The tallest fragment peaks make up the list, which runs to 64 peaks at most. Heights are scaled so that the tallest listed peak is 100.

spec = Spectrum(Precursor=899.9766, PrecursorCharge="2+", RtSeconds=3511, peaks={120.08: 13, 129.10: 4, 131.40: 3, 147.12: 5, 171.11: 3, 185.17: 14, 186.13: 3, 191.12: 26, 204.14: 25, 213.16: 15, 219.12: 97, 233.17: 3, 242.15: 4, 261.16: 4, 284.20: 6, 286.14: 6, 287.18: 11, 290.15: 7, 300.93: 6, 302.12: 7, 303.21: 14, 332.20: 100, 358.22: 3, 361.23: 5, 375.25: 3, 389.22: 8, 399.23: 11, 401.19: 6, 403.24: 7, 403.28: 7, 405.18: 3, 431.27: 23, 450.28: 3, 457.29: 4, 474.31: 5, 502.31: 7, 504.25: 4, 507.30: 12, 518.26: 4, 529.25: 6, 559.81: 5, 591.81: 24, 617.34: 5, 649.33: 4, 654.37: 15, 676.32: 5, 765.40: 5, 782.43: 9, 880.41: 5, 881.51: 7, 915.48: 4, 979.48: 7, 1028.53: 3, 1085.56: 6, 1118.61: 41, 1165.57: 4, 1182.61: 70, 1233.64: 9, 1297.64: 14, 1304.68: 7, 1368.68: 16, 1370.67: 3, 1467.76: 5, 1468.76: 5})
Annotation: y1+ +K 147.12 | y2+ +G 204.14 | y3+ +V 303.21 | y4+ +F 450.28 | y5+ +G 507.30 | y6+ +F 654.37 | y7+ +Q 782.43 | y9+ +M[Oxidation]V 1028.53 | y10+ +G 1085.56 | y11+ +P 1182.61 | y11++ 591.81 | y12+ +D 1297.64 | y12++ 649.33 | y13+ +A 1368.68 | y14+ +V 1467.76 | b2+ +AF 219.12 | b3+ +I 332.20 | b4+ +V 431.27 | b5+ +A 502.31 | b6+ +D 617.34 | y1-H2O+ 129.10 | y2-H2O+ 186.13 | y7-NH3+ 765.40 | y11-CH4SO+ 1118.61 | y11-CH4SO++ 559.81 | y12-CH4SO+ 1233.64 | y13-CH4SO+ 1304.68 | a2+ 191.12 | a4+ 403.28 | a5+ 474.31 | internal-VA 171.11 | internal-IV-CO 185.17 | internal-IV 213.16 | internal-FI-CO 233.17 | internal-FI 261.16 | internal-IVA 284.20 | internal-VAD 286.14 | internal-PGM[Oxidation] 302.12 | internal-IVAD 399.23 | internal-PGM[Oxidation]V 401.19 | internal-PGM[Oxidation]VQ 529.25 | internal-PGM[Oxidation]VQF 676.32 | F immonium 120.08 | y14+ 13C 1468.76
Ranking:
#1 AFIVADPGM[Oxidation]VQFGFVGK (0.99)
Elemental formula: C85H127N19O22S
Share of listed intensity explained: 87%
Cleavages seen: 14 of 16
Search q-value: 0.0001
Organism: Leuconostoc gelidum
Neutral mass: 1797.939 Da
Order not shown by the fragments: A1-F2, M9-V10

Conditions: Conditions of this sample: material: bacterial cells; medium: meat simulation medium; time: exponential growth phase. Proteins were proteolysed with trypsin. These are HCD spectra acquired on Q Exactive HF-X.